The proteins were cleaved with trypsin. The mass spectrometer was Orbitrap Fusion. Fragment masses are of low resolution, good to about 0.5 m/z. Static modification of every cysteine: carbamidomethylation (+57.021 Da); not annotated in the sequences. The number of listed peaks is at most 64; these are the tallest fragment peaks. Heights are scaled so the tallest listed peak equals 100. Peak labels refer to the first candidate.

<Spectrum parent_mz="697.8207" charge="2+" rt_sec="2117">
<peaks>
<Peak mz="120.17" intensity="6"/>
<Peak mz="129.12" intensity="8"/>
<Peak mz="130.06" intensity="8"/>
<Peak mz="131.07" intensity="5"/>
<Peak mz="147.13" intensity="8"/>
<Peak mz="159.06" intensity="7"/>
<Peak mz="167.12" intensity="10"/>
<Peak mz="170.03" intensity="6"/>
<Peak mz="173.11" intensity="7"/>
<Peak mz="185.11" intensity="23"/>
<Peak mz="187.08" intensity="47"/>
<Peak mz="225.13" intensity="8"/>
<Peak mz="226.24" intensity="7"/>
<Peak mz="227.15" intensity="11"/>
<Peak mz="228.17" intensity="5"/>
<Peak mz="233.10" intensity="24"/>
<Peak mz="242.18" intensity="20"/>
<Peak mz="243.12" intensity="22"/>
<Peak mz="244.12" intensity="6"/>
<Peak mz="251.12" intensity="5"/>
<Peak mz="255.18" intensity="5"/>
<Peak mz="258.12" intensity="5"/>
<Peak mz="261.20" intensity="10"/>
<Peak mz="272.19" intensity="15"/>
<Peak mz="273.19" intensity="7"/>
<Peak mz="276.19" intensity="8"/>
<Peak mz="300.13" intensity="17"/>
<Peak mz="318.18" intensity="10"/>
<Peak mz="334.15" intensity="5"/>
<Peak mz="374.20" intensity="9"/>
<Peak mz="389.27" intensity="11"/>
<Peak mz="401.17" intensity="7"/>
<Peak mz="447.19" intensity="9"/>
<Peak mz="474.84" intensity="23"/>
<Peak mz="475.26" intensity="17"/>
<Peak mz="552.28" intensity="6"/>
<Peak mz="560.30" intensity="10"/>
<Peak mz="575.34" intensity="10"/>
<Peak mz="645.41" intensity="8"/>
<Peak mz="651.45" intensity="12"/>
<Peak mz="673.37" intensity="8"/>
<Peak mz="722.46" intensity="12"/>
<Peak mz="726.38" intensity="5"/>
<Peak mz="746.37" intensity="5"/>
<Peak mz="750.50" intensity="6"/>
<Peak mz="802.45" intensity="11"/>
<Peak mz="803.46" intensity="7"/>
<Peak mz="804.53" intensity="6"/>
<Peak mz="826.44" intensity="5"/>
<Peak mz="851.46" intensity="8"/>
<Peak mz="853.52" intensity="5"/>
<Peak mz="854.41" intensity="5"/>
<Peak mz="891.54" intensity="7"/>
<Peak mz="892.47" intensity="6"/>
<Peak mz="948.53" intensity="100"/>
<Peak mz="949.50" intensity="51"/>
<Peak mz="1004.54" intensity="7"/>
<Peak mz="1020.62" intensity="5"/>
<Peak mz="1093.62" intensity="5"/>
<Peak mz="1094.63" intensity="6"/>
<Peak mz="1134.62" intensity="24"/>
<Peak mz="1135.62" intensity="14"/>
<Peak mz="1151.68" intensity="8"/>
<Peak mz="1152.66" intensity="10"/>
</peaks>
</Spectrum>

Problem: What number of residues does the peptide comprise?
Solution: A total of 11 residues.

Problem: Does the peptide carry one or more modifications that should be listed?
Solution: No reportable modification.

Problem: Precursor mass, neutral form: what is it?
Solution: 1393.627 Da, calculated as (m/z − 1.00728) × 2.

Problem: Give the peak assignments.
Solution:
120.17: imm F
129.12: y1-H2O
130.06: y1-NH3
147.13: y1
159.06: imm W
233.10: a2
243.12: b2-H2O
258.12: y2-H2O
261.20: b2
276.19: y2
300.13: b3-H2O
318.18: b3
389.27: y3
447.19: b4
474.84: y7²⁺
575.34: y4
673.37: b6
722.46: y5
802.45: b7-H2O
803.46: b7-H2O iso1
851.46: y6
948.53: y7
949.50: y7 iso1
1134.62: y9
1135.62: y9 iso1

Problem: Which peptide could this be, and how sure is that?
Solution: {"EMGEPEFWLEK": "99%"}